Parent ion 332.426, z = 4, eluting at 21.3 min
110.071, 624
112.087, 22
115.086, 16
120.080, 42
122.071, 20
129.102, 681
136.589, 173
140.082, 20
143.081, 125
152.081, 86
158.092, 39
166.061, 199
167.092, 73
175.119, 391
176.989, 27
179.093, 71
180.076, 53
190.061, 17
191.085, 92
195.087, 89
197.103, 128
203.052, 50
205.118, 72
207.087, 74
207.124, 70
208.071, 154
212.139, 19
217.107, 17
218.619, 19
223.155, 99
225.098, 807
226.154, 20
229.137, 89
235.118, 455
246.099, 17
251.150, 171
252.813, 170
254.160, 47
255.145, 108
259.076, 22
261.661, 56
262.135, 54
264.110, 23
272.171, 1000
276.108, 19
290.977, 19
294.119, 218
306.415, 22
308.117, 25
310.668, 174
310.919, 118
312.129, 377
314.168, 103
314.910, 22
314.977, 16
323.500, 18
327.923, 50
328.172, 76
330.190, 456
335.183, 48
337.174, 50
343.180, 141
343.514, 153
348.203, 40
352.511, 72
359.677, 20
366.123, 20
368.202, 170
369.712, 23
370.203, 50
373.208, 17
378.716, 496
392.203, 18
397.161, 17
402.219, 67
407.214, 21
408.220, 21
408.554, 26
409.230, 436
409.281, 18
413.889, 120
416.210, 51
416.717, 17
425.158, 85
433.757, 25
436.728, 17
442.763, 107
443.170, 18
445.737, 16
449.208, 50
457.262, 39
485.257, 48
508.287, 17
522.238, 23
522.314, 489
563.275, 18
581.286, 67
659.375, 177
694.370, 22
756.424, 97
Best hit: SHSMKPHLHPR, 99%
PTMs: none
Calculated mass: 1325.6775 Da
Species: Homo sapiens
Observed mass: 1325.675 Da
Stretches of unproven order: none
Peaks accounted for: 110.071 H immonium; 112.087 R-NH3 immonium; 136.589 y2 2+; 158.092 y1-NH3; 175.119 y1; 197.103 a2; 205.118 y3 2+; 207.087 b2-H2O; 207.124 internal-PH-CO; 223.155 internal-HL-CO; 225.098 b2; 226.154 internal-KP; 235.118 internal-PH; 251.150 internal-HL; 252.813 y6 3+; 254.160 y2-H2O; 255.145 y2-NH3; 261.661 y4 2+; 272.171 y2; 294.119 b3-H2O; 310.668 y10 4+; 310.919 y10 4+ M+1; 312.129 b3; 327.923 prec-H2O 4+; 328.172 prec-NH3 4+; 330.190 y5 2+; 348.203 internal-PHL; 352.511 b9 3+; 368.202 y9 3+; 370.203 y6-NH3 2+; 378.716 y6 2+; 392.203 y3-NH3; 409.230 y3; 413.889 y10 3+; 425.158 b4-H2O; 442.763 y7 2+; 443.170 b4; 508.287 y8 2+; 522.314 y4; 659.375 y5; 756.424 y6

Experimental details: The sample originates from Homo sapiens. Method used for fragmentation: HCD.